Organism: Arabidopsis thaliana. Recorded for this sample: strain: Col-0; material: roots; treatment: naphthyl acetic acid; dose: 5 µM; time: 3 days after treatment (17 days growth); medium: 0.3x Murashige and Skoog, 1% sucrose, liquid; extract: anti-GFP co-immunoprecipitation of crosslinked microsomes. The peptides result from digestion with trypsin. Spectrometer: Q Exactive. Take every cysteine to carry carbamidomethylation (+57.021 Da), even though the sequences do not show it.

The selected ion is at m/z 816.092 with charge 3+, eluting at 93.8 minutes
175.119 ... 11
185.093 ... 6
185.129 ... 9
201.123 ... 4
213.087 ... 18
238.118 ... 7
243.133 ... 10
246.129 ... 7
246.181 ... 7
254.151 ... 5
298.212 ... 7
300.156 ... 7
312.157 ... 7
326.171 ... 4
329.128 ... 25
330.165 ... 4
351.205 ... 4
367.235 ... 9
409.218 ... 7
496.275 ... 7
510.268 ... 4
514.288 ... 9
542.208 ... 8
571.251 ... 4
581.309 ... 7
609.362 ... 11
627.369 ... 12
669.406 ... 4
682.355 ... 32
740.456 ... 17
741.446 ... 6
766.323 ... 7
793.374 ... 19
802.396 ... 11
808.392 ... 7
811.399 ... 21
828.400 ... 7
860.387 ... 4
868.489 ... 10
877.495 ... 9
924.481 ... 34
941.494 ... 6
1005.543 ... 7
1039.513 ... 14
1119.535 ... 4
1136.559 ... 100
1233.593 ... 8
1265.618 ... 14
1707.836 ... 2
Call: AIIESLLPACIEPDLETATSFR 0.99
Modifications: only the fixed ones; Molecular formula: C108H176N26O36S; Calculated monoisotopic mass: 2445.2461 Da; Explained intensity: 71%; Bonds covered: 15 of 21; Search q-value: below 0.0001; Observed mass: 2445.254 Da
Annotation: 1136.559 y10, 924.481 y8, 682.355 y6, 329.128 internal PAC, 811.399 y7, 213.087 internal PD, 740.456 b7, 1265.618 y11, 1039.513 y9, 627.369 b6, 609.362 b6-H2O, 175.119 y1, 243.133 internal IE, 185.129 b2, 514.288 b5, 298.212 b3, 581.309 y5, 496.275 b5-H2O, 409.218 y3, 312.157 internal IES-H2O, 185.093 internal PD-CO, 510.268 y4, 201.123 internal SL, 330.165 internal IES, 326.171 internal PDL, 1119.535 y10-NH3